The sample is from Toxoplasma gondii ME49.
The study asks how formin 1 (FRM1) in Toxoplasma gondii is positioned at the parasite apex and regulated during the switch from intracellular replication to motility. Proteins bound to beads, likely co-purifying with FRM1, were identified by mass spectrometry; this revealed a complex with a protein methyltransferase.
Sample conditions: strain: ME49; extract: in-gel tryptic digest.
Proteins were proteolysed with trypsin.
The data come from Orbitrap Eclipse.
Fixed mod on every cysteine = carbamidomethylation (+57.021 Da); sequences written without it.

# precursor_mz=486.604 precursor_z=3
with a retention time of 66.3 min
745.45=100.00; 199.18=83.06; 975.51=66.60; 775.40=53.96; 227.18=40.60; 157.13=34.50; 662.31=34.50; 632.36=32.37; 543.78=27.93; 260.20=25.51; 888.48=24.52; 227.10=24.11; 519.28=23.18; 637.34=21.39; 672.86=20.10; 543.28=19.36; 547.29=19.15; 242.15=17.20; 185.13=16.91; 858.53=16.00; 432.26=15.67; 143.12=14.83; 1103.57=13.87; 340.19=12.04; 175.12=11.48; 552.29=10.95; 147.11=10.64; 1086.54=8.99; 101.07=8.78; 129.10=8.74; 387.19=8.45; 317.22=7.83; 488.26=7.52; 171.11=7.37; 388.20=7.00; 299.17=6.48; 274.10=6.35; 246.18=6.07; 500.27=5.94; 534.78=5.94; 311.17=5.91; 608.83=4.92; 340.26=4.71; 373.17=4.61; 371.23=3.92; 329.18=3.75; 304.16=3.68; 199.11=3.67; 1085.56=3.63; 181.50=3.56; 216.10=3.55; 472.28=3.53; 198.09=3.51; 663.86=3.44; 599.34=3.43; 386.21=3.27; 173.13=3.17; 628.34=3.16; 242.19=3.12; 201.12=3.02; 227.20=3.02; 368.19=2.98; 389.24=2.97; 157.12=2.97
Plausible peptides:
1. LAGLQSLLDDKER 99%
Molecular formula: C62H108N18O22 | Matched intensity: 53% | Cleavages seen: 12 of 12 | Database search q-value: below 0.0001 | Taxon: Toxoplasma gondii | Neutral mass: 1456.790 Da
Ions assigned:
745.45=100.00 "none"; 199.18=83.06 "none"; 975.51=66.60 "y8"; 775.40=53.96 "y6"; 227.18=40.60 "none"; 157.13=34.50 "a2"; 662.31=34.50 "y5"; 632.36=32.37 "none"; 543.78=27.93 "y9-17^2"; 260.20=25.51 "none"; 888.48=24.52 "y7"; 227.10=24.11 "none"; 519.28=23.18 "none"; 637.34=21.39 "y11^2"; 672.86=20.10 "y12^2"; 543.28=19.36 "y9-18^2"; 547.29=19.15 "y4"; 242.15=17.20 "b3"; 185.13=16.91 "b2"; 858.53=16.00 "none"; 432.26=15.67 "y3"; 143.12=14.83 "internal GL-28"; 1103.57=13.87 "y9"; 340.19=12.04 "none"; 175.12=11.48 "y1"; 552.29=10.95 "y9^2"; 147.11=10.64 "none"; 1086.54=8.99 "y9-17"; 101.07=8.78 "Q immonium"; 129.10=8.74 "none"; 387.19=8.45 "none"; 317.22=7.83 "none"; 488.26=7.52 "y8^2"; 171.11=7.37 "internal GL"; 388.20=7.00 "y6^2"; 299.17=6.48 "internal GLQ"; 274.10=6.35 "none"; 246.18=6.07 "none"; 500.27=5.94 "none"; 534.78=5.94 "none"; 311.17=5.91 "internal LQS-18"; 608.83=4.92 "y10^2"; 340.26=4.71 "none"; 373.17=4.61 "internal DKE"; 371.23=3.92 "none"; 329.18=3.75 "internal LQS"; 304.16=3.68 "y2"; 199.11=3.67 "none"; 1085.56=3.63 "y9-18"; 181.50=3.56 "none"; 216.10=3.55 "internal QS"; 472.28=3.53 "none"; 198.09=3.51 "internal QS-18"; 663.86=3.44 "y12-18^2"; 599.34=3.43 "none"; 386.21=3.27 "internal GLQS"; 173.13=3.17 "internal SL-28"; 628.34=3.16 "y11-18^2"; 242.19=3.12 "none"; 201.12=3.02 "internal SL"; 227.20=3.02 "none"; 368.19=2.98 "none"; 389.24=2.97 "none"; 157.12=2.97 "none"
Another precursor seems to contribute: IILLSDAVK [z=2] - y1 147.11, b2 227.18, y2 246.18, y3 317.22, b3 340.26, y5 519.28, y6 632.36, y7 745.45, y8 858.53